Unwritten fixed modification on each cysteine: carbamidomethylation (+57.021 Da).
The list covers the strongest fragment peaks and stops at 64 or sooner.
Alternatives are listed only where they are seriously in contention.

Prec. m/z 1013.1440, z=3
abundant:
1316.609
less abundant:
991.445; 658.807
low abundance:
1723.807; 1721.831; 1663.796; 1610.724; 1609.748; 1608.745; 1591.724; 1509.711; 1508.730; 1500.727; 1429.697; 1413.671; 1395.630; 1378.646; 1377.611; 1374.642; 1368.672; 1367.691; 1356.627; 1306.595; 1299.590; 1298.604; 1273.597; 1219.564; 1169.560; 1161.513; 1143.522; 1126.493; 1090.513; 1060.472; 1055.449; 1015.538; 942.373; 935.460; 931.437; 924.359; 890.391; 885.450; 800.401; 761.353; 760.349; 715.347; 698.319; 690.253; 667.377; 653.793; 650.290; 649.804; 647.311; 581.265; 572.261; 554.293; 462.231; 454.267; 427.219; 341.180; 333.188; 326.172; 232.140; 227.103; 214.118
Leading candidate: NVPTAAISMGAMETYAIPEVTENGQETGR
Conf.: very strong
PTMs: none
Elemental formula: C127H205N35O47S2
Theoretical neutral mass: 3036.4169 Da
Precursor mass error: -2.2 ppm
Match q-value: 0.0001
Species: Synechocystis sp.
Neutral mass: 3036.410 Da
Stretches of unproven order: N1-V2, P3-A6, S8-M9, G10-E13, G24-Q25, G28-R29
Matched peaks: b2 at 214.118, int(PE) at 227.103, y2 at 232.140, int(PEV) at 326.172, y3 at 333.188, int(PTAA) at 341.180, int(PEVT) at 427.219, int(PTAAI) at 454.267, y4 at 462.231, b6 at 554.293, y6 at 647.311, y12-H2O 2+ at 649.804, y12-NH3 2+ at 650.290, y12 2+ at 658.807, b7 at 667.377, y13 2+ at 715.347, y7 at 761.353, b9 at 885.450, y8 at 890.391, y9 at 991.445, y10 at 1090.513, y11 at 1219.564, b13 at 1273.597, y12-H2O at 1298.604, y12-NH3 at 1299.590, y12 at 1316.609, b14-H2O at 1356.627, b14 at 1374.642, y13 at 1429.697, y14 at 1500.727, b16-NH3 at 1591.724, b16 at 1608.745, b16 iso1 at 1609.748, y15 at 1663.796, b17 at 1721.831

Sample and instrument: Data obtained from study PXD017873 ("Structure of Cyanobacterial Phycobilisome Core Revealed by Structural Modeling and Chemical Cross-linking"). Sample source (organism): Synechocystis sp. PCC 6803 substr. GT-S. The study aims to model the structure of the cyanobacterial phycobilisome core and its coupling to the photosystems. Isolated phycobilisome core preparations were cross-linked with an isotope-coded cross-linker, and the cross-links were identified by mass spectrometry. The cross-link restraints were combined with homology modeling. Experimental condition: treatment: BS3 chemical cross-linking. The proteins had been digested by trypsin. Recorded on Q Exactive HF.